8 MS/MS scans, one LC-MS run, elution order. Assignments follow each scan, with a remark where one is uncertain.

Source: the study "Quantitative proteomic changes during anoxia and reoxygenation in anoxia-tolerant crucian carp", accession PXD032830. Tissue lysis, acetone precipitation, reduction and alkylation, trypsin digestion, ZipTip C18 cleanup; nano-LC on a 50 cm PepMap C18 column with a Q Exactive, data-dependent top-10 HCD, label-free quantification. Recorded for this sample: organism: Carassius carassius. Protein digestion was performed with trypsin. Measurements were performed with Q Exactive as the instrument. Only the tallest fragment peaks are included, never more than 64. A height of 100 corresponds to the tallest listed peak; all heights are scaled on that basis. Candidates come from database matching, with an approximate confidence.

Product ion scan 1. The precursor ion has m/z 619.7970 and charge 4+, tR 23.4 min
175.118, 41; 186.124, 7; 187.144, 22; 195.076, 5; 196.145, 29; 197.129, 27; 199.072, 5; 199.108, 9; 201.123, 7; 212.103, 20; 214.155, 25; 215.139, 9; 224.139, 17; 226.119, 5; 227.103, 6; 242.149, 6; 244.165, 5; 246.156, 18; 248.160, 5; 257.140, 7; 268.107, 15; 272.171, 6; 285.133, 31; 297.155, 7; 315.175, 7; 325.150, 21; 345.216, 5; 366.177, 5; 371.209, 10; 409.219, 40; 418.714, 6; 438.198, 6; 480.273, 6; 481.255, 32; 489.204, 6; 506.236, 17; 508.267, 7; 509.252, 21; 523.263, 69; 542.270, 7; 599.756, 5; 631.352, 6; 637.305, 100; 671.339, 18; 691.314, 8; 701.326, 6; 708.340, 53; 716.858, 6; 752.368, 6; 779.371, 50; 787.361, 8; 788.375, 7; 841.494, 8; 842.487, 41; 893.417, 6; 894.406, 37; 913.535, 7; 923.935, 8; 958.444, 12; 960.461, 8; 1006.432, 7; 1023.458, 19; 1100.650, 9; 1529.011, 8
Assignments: none
First choice: no reliable match

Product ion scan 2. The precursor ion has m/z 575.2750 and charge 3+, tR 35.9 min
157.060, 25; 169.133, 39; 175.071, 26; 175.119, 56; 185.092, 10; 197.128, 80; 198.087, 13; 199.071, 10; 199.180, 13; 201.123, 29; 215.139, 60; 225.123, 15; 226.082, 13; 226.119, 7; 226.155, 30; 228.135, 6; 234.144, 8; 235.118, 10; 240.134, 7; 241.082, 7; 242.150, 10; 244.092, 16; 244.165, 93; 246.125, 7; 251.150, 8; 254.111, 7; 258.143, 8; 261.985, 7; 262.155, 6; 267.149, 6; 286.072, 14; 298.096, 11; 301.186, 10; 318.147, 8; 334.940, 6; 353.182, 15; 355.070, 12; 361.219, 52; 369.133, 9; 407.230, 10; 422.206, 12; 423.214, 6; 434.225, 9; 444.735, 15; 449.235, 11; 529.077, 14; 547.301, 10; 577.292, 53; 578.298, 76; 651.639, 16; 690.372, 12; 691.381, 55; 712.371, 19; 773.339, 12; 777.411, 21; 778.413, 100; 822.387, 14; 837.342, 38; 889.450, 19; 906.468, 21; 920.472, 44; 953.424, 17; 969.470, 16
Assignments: y2 +PK at 244.165, y3 +Y at 407.230, y6 +TGF at 712.371, y8 +HA at 920.472, b2 +SS at 175.071, y2-H2O at 226.155, b2-H2O at 157.060, b3-H2O at 244.092
First choice: SSSSPVVC(+57.02)HATGFYPK
ID confidence: moderate, 75%
Next best: anything else, very low, 25%

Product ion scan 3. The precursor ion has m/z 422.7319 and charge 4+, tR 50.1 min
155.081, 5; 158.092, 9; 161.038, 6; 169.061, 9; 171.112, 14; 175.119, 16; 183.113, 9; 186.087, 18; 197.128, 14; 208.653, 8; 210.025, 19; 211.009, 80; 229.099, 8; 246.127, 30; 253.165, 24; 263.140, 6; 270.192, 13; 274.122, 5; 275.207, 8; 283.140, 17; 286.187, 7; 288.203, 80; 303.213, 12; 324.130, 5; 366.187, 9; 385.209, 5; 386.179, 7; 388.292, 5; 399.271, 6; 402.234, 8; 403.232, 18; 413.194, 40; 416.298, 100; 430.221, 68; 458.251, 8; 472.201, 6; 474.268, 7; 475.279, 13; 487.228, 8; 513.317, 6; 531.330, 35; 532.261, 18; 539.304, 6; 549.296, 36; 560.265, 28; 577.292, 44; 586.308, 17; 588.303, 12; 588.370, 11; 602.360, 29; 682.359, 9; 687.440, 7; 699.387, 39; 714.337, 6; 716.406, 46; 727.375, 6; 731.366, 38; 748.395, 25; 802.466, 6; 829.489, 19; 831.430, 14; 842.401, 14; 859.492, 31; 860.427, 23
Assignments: none
First choice: unidentified

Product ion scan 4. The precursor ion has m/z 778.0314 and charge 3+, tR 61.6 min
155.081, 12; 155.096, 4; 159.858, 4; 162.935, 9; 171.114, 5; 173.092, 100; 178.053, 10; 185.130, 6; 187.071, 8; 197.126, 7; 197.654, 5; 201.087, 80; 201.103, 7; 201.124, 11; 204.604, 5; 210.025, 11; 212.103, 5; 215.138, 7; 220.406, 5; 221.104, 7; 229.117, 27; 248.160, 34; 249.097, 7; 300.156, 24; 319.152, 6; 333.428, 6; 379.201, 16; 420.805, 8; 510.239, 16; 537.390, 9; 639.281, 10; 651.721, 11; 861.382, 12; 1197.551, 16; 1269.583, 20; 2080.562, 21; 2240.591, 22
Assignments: y2 +TK at 248.160, y3 +M at 379.201, y4 +M at 510.239, y5 +E at 639.281, y10 at 1197.551, b2 +AE at 201.087, a2 at 173.092, AL internal at 185.130, DA internal at 187.071, LD-CO internal at 201.124, LD internal at 229.117, LDA internal at 300.156
First choice: AELDALDAQHAKSDDIEMMTK
ID confidence: high, 85%
Next best: AELDALDAQHGKTDDIEMMTK, very low, 5%
Molecular formula: C96H158N26O37S2

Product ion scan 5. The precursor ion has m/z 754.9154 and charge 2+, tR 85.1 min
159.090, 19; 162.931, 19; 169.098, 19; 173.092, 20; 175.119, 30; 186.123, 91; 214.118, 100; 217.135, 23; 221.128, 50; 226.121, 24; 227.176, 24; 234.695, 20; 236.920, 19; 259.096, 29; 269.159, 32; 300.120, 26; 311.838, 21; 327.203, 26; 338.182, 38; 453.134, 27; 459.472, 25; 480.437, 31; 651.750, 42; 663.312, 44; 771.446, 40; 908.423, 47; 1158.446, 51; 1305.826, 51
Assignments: none
First choice: none found

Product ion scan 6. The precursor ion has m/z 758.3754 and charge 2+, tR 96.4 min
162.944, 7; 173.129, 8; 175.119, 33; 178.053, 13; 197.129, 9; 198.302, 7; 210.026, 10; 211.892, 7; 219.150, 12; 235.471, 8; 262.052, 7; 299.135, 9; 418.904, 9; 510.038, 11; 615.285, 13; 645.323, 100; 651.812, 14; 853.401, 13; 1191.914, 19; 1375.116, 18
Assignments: none
First choice: unidentified

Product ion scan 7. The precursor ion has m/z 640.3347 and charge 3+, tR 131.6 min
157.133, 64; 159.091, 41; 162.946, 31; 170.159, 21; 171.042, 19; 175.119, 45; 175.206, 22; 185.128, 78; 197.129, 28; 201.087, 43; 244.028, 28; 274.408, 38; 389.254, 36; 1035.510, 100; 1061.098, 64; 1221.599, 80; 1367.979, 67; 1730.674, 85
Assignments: y1 +R at 175.119, y3 +TL at 389.254, y8 at 1035.510, y9 +W at 1221.599, b2 +LA at 185.128, a2 at 157.133, AE internal at 201.087, immonium W at 159.091
First choice: LAEITAVWEEMKETLR
ID confidence: high, 85%
Next best: anything else, very low, 15%
Molecular formula: C85H139N21O27S

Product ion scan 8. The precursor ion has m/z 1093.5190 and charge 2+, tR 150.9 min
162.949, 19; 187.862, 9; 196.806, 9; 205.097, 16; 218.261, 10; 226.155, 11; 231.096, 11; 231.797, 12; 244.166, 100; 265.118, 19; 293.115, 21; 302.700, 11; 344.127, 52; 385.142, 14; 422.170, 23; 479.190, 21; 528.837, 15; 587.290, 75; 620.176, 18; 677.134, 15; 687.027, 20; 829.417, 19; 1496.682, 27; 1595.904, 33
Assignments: y2 +PK at 244.166, y5 +PMD at 587.290, y7 +EL at 829.417, b2 +EY at 293.115, y2-H2O at 226.155, b3-H2O at 422.170, b4-H2O at 479.190, a2 at 265.118, FG internal at 205.097, ET internal at 231.096, PMD internal at 344.127
First choice: EYFGAFGEIETIELPMDPK
ID confidence: low, 60%
Next best: anything else, low, 40%